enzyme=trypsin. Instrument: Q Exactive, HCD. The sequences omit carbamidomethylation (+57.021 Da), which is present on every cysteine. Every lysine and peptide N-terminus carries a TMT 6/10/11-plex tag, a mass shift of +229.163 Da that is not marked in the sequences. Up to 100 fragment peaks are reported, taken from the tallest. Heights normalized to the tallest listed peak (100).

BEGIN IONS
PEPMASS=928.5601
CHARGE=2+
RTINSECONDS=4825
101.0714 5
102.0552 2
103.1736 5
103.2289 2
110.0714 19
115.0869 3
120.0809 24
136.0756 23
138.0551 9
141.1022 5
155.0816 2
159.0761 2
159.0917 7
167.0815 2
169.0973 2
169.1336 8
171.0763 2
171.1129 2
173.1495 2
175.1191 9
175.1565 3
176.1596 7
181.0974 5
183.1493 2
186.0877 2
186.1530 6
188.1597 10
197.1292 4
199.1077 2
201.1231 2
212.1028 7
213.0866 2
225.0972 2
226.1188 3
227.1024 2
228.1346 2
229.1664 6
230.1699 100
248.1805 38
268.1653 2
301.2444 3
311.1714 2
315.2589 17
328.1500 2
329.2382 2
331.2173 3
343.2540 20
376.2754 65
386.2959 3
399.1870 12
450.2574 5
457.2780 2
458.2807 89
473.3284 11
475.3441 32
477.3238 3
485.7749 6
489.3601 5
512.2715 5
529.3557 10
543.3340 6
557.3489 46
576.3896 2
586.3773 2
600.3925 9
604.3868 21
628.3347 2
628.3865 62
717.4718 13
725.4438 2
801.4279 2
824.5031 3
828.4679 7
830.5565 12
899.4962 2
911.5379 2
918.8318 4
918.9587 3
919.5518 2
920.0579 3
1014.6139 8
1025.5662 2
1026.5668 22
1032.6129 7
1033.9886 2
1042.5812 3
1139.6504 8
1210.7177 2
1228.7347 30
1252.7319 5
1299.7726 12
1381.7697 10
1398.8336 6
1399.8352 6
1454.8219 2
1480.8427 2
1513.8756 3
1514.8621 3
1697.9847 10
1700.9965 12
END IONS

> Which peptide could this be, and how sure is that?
{"LDVAPVSDIIEVK": "near certain"}

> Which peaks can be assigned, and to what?
y1 376.2754
y2 475.3441
y3 604.3868
y4 717.4718
y5 830.5565
y7 1032.6129
y9 1228.7347
y10 1299.7726
y11 1398.8336
y12 1513.8756
b1 343.2540
b2 458.2807
b3 557.3489
b4 628.3865
b5 725.4438
b6 824.5031
b7 911.5379
b8 1026.5668
b9 1139.6504
b10 1252.7319
b11 1381.7697
b12 1480.8427
y3-H2O 586.3773
y9-H2O 1210.7177
a1 315.2589
a3 529.3557
a4 600.3925
precursor-H2O^2 919.5518
internal AP-CO 141.1022
internal AP 169.0973
internal PV-CO 169.1336
internal VA 171.1129
internal PV 197.1292
internal VAP 268.1653
internal PVSD 399.1870
internal PVSDI 512.2715
E immonium 102.0552
tag ion 230.1699
precursor-H2O^2 M+1 920.0579
y11 M+1 1399.8352

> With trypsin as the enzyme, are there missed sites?
None present.

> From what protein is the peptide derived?
Electron transfer flavoprotein subunit alpha (ETFA, A0A669CIY5), residues 128 to 140.

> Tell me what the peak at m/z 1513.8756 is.
m/z 1513.8756 is assigned as y12, that is, the last 12 residues (DVAPVSDIIEVK), charge 1+.

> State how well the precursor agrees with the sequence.
Calc. m/z 928.5609, error -0.8 ppm.